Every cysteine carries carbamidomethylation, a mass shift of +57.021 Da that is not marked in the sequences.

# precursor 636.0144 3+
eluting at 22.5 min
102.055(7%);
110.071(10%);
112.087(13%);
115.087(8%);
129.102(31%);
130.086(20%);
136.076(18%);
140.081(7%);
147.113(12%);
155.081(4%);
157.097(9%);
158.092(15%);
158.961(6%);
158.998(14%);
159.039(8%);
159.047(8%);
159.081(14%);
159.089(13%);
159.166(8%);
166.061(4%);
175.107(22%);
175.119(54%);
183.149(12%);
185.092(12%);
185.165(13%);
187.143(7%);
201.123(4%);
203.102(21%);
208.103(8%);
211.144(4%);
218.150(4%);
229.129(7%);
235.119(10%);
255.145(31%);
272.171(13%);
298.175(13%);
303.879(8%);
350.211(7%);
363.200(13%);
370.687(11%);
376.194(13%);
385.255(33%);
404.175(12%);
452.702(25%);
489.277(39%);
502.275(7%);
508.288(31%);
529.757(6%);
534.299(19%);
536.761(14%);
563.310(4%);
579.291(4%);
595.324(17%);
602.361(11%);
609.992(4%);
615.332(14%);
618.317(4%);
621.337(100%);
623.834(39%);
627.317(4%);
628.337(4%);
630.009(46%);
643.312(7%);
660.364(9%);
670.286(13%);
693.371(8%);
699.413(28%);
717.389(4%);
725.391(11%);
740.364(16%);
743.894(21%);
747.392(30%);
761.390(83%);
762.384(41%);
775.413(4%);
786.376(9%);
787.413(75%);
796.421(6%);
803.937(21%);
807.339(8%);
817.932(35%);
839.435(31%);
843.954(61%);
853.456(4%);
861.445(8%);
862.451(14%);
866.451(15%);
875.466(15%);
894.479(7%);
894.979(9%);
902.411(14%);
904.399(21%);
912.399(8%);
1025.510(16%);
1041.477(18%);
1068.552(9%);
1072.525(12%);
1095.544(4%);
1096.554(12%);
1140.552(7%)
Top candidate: TTLSTRGPPRGGPGGELPR 0.99
Formula: C80H136N28O26
Precursor mass error: +1.7 ppm
Matched intensity: 45%
Cleavages seen: 9 of 18
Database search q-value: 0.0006
Source protein: Eukaryotic translation initiation factor 4 gamma 1 (EIF4G1, Q04637)
Species: Homo sapiens
Ion assignments: immonium E = 102.055, immonium R-NH3 = 112.087, internal GP = 155.081, y1-NH3+ = 158.092, a2+ = 175.107, y1+ = 175.119, internal LP-CO = 183.149, b2-H2O+ = 185.092, internal LS = 201.123, b2+ = 203.102, internal LP = 211.144, y2-NH3+ = 255.145, y2+ = 272.171, b3-H2O+ = 298.175, y7++ = 363.200, y3+ = 385.255, b10++ = 534.299, y12++ = 595.324, y13++ = 623.834, y6+ = 628.337, precursor-H2O+++ = 630.009, b6+ = 660.364, y14-NH3++ = 693.371, b7+ = 717.389, y7+ = 725.391, y15-NH3++ = 743.894, b16++ = 761.390, y16-NH3++ = 787.413, b17++ = 817.932, y9+ = 839.435, y17-NH3++ = 843.954, b18++ = 866.451

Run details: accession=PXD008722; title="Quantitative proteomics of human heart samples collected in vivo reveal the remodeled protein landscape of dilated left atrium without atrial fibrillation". Sampled organism(s): Homo sapiens. Recorded for this sample: material: right atrium biopsy; clinical group: mitral valve regurgitation; fraction: 11. The proteins had been digested by trypsin. The instrument in this experiment was Q Exactive; ions were fragmented by HCD.